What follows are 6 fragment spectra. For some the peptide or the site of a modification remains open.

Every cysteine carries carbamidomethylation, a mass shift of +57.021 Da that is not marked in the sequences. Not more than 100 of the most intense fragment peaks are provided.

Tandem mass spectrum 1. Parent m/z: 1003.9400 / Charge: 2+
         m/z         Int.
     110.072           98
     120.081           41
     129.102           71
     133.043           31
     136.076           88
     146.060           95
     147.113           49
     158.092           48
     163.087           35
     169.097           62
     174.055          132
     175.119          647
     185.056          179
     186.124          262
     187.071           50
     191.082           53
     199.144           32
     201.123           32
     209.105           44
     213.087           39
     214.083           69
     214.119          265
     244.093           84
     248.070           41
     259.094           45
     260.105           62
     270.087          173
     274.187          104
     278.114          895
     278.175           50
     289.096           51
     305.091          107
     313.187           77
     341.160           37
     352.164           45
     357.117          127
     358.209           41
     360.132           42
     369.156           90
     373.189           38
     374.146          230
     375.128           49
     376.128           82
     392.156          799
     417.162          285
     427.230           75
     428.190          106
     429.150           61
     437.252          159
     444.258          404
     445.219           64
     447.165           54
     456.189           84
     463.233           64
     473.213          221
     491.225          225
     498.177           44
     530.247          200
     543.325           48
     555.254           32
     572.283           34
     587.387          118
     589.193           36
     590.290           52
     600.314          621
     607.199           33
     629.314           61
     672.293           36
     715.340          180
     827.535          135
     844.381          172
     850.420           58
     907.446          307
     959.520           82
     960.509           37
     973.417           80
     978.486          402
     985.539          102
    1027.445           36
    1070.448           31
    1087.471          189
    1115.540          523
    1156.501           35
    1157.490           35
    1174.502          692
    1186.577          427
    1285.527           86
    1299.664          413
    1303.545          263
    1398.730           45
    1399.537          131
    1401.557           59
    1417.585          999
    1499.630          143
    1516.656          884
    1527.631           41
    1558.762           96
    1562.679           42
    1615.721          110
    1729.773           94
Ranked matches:
1. SW[Trp->Kynurenin]NVVNESNEEDYYVR (90%)
Mods: oxidation to kynurenine on W2; Taxon: Spodoptera frugiperda
Ion assignments:
136.08 → imm(Y)
158.09 → y1-17
175.12 → y1
186.12 → internal-NV-28
199.14 → internal-VV
214.12 → internal-NV
244.09 → internal-NE
259.09 → internal-EE
260.11 → b2-18
274.19 → y2
278.11 → b2
313.19 → internal-NVV
374.15 → b3-18
375.13 → b3-17
392.16 → b3
427.23 → internal-NVVN
437.25 → y3
463.23 → a4
473.21 → b4-18
491.23 → b4
572.28 → b5-18
590.29 → b5
600.31 → y4
715.34 → y5
844.38 → y6
1070.45 → y8-17
1087.47 → y8
1156.50 → y9-18
1174.50 → y9
1285.53 → y10-18
1303.55 → y10
1417.59 → y11
1499.63 → y12-17
1516.66 → y12
1615.72 → y13
1729.77 → y14

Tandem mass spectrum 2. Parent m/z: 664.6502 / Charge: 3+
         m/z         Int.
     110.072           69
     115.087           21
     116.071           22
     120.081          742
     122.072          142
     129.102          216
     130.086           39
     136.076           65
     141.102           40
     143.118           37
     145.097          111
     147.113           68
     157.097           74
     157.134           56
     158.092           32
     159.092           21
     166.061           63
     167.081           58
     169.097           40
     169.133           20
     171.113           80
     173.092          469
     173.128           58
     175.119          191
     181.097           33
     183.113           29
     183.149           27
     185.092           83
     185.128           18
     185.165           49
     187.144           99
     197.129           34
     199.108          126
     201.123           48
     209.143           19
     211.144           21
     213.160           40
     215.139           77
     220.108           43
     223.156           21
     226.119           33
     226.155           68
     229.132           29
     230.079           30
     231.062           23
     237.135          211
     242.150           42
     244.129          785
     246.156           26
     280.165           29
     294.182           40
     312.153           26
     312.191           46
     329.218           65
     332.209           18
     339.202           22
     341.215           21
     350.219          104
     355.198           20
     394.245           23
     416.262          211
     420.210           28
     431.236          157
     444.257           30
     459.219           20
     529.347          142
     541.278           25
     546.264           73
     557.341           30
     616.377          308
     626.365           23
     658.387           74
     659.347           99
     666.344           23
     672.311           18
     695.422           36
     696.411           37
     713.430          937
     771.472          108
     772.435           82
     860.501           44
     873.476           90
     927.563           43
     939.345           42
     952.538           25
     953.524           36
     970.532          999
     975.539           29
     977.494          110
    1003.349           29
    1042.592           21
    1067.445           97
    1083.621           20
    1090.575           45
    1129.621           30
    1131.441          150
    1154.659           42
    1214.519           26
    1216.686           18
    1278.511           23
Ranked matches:
1. KPPAM[Oxidation]MNDDDFPSLGLAR isolated at M+1 (80%)
2. KPPAMM[Oxidation]NDDDFPSLGLAR isolated at M+1 (15%)
Ion assignments, taking the likeliest candidate:
120.08 → imm(F)
158.09 → y1-17
175.12 → y1
226.16 → b2
229.13 → y2-17
242.15 → internal-GLA
246.16 → y2
355.20 → internal-PSLG
394.25 → b4
416.26 → y4
529.35 → y5
541.28 → b5
616.38 → y6
695.42 → y7-18
713.43 → y7
860.50 → y8
1067.45 → b10-64
1131.44 → b10
1214.52 → b11-64
1278.51 → b11

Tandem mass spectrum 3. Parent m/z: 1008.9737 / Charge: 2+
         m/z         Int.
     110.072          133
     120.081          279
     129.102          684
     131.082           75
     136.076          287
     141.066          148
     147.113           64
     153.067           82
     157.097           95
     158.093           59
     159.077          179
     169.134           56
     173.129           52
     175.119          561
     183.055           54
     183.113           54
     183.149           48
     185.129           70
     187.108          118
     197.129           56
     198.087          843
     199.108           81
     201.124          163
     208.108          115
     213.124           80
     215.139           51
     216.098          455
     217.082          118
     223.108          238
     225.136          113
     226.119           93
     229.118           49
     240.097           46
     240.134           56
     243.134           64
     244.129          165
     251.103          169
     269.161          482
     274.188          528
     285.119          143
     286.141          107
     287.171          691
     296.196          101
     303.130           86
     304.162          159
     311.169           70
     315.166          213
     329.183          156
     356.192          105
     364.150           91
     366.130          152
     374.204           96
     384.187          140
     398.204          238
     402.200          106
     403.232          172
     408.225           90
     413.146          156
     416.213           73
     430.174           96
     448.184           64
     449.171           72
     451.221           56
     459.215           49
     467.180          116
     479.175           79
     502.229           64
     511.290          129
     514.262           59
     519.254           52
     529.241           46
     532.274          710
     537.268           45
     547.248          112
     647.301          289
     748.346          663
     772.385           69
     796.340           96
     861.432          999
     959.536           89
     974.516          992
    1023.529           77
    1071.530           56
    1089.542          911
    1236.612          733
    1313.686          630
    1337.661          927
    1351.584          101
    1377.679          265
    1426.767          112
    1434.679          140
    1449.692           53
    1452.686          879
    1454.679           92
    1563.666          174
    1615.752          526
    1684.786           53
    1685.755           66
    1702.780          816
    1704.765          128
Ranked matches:
1. GTGVSYDTFDILTDEEVR (99%)
Mods: none; Taxon: Spodoptera frugiperda; Peptide ends: one end was not made by the enzyme
Ion assignments:
120.08 → imm(F)
129.10 → internal-GV-28
131.08 → a2
136.08 → imm(Y)
141.07 → b2-18
157.10 → internal-GV
158.09 → y1-17
159.08 → b2
175.12 → y1
187.11 → internal-VS
197.13 → internal-LT-18
198.09 → b3-18
201.12 → internal-DI-28
215.14 → internal-LT
216.10 → b3
217.08 → internal-DT
223.11 → internal-SY-28
226.12 → internal-GVS-18
229.12 → internal-DI
244.13 → internal-GVS
251.10 → internal-SY
274.19 → y2
287.17 → a4
315.17 → b4
364.15 → internal-DTF
366.13 → internal-SYD
374.20 → a5
384.19 → b5-18
402.20 → b5
403.23 → y3
467.18 → internal-SYDT
479.18 → internal-DTFD
514.26 → y4-18
532.27 → y4
547.25 → b6-18
647.30 → y5
748.35 → y6
861.43 → y7
974.52 → y8
1071.53 → y9-18
1089.54 → y9
1236.61 → y10
1337.66 → y11
1434.68 → y12-18
1452.69 → y12
1615.75 → y13
1684.79 → y14-18
1685.76 → y14-17
1702.78 → y14

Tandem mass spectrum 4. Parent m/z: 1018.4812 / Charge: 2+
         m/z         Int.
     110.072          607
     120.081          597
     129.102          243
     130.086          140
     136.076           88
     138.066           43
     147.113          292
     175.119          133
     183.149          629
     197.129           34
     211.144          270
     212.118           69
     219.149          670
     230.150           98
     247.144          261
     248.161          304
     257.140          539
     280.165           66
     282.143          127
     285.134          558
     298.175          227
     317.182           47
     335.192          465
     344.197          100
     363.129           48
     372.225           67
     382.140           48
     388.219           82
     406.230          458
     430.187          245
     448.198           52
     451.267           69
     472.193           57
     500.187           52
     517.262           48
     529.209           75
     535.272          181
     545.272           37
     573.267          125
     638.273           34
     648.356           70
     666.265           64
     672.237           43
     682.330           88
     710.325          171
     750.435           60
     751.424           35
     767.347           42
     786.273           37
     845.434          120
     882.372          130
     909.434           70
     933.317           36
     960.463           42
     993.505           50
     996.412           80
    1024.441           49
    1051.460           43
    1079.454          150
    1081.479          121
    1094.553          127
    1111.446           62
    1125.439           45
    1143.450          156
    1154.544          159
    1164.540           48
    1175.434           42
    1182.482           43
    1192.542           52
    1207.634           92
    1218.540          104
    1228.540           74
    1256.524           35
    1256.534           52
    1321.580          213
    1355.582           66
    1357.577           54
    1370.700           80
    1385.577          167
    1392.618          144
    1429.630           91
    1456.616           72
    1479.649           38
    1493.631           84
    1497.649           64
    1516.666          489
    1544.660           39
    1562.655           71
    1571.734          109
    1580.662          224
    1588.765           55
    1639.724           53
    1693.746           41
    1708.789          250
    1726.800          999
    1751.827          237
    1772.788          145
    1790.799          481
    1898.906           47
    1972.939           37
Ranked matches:
1. HFYW[Dioxidation]YLTNEGIEYLR (90%)
Mods: dioxidation on W4
Ion assignments:
110.07 → imm(H)
120.08 → imm(F)
136.08 → imm(Y)
175.12 → y1
257.14 → a2
285.13 → b2
430.19 → b3-18
448.20 → b3
451.27 → y3
529.21 → internal-FYW[Dioxidation]
638.27 → a4
666.27 → b4
993.51 → y8
1094.55 → y9
1207.63 → y10
1370.70 → y11
1571.73 → y12-17
1588.77 → y12
1751.83 → y13
1898.91 → y14

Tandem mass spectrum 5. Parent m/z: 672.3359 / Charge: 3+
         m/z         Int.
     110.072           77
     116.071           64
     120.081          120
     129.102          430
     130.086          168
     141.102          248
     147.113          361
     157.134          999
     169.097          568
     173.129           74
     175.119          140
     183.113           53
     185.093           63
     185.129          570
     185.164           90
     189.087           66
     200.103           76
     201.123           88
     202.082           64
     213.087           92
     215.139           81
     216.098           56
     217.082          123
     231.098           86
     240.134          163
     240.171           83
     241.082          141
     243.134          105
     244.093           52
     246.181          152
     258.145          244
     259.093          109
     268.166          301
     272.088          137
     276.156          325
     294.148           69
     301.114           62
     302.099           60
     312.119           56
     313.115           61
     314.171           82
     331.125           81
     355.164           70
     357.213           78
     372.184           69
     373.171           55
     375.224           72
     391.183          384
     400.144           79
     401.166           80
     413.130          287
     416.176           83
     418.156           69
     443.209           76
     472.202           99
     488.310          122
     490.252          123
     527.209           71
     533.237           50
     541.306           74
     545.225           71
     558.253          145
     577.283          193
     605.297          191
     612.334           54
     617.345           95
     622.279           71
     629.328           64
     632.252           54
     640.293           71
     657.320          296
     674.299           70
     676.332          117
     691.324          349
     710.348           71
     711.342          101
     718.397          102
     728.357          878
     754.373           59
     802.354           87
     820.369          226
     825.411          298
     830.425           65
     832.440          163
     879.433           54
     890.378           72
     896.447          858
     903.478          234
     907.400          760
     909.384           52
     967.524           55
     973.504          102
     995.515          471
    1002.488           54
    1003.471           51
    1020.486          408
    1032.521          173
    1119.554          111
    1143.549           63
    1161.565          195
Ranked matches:
1. KQN[Deamidated]GEVAPAVLSENSVDEK (99%)
Mods: deamidation on N3; Taxon: Spodoptera frugiperda
Ion assignments:
120.08 → b2-18(2+)
129.10 → y1-18
130.09 → y1-17
141.10 → internal-AP-28
147.11 → y1
169.10 → internal-AP
173.13 → internal-LS-28
183.11 → internal-LS-18
189.09 → internal-SE-28
201.12 → internal-LS
202.08 → internal-NS
216.10 → internal-QN[Deamidated]-28
217.08 → internal-SE
240.13 → b2-17
244.09 → internal-QN[Deamidated]
258.15 → y2-18
268.17 → internal-VAP
276.16 → y2
301.11 → internal-QN[Deamidated]G
302.10 → internal-N[Deamidated]GE
313.12 → internal-SEN-18
331.13 → internal-SEN
355.16 → b3-17
372.18 → b3
373.17 → y3-18
391.18 → y3
401.17 → internal-N[Deamidated]GEV
416.18 → internal-NSVD
418.16 → internal-SENS
490.25 → y4
558.25 → b5
577.28 → y5
629.33 → a6
640.29 → b6-17
657.32 → b6
674.30 → y6-17
691.32 → y6
710.35 → b7-18
728.36 → b7
754.37 → b15-18(2+)
802.35 → y7-18
820.37 → y7
825.41 → b8
890.38 → y8-17
896.45 → b9
907.40 → y8
967.52 → a10
995.52 → b10
1020.49 → y9
1119.55 → y10

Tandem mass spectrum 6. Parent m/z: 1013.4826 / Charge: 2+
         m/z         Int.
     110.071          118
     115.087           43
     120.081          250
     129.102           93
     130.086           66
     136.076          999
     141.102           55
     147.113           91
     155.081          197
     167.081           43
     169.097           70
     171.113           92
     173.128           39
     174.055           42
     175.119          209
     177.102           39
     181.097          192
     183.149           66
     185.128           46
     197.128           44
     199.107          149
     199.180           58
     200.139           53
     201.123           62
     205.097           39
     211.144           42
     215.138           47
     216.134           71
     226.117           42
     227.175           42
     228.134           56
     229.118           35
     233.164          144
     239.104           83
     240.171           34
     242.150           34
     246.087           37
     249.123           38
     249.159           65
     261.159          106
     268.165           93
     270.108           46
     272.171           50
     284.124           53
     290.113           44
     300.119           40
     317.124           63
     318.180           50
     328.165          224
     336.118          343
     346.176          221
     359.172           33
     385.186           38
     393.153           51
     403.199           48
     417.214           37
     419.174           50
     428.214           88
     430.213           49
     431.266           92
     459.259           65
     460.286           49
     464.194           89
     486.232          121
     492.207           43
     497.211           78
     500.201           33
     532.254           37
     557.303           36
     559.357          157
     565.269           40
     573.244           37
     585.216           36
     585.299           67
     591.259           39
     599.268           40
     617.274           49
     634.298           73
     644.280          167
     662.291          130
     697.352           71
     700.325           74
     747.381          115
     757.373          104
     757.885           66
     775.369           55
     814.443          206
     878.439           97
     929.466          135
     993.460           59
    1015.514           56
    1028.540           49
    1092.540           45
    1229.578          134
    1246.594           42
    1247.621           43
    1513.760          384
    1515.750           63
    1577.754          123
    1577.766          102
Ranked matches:
1. GDYIPGIW[Dioxidation]VDGM[Oxidation]DVLATR (35%)
Ion assignments:
136.08 → imm(Y)
175.12 → y1
268.17 → internal-IPG
336.12 → b3
460.29 → y4
486.23 → internal-PGIW[Dioxidation]
559.36 → y5
585.30 → internal-PGIW[Dioxidation]V
700.33 → internal-PGIW[Dioxidation]VD
814.44 → y8-64
878.44 → y8
929.47 → y9-64
993.46 → y9
1028.54 → y10-64
1092.54 → y10
1513.76 → y14-64
1577.77 → y14

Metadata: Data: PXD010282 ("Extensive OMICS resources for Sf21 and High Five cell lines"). The study covers Spodoptera frugiperda and Trichoplusia ni. Digestion was done with trypsin. Charge deconvolution was applied to those fragments whose charge was readable.